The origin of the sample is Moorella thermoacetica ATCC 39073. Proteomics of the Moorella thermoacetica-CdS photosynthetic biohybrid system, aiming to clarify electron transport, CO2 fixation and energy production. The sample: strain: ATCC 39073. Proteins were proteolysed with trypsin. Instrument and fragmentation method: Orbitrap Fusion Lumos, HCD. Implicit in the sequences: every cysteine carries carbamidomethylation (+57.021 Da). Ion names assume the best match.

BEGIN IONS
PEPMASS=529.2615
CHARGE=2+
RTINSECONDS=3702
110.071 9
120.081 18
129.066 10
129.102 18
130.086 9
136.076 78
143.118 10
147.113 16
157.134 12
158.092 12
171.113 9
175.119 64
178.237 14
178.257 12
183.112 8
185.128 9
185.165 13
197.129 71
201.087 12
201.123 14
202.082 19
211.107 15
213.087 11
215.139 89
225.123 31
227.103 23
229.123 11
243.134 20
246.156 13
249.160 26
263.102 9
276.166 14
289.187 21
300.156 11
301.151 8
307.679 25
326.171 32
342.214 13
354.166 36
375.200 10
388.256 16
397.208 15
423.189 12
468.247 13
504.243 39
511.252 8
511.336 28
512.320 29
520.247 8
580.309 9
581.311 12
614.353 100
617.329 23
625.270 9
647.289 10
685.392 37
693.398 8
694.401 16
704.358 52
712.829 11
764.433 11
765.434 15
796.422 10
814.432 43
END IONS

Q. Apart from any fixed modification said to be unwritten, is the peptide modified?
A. Yes, modified as follows: cyclisation to pyroglutamate on the N-terminus.

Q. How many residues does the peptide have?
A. It has 9 residues.

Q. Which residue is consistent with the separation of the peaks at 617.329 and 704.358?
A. That is a gap of 87.029, so it matches serine (S) (residue mass 87.032).

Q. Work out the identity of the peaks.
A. 175.119 is y1, 246.156 is y2, 375.200 is y3, 504.243 is y4, 617.329 is y5, 704.358 is y6, 354.166 is b3, 158.092 is y1-NH3, 423.189 is b4-H2O, 213.087 is a2, 326.171 is a3

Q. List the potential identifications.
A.
1) [-17.0265]-QEISLEEAR [very high, 99%]

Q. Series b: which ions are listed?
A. b3.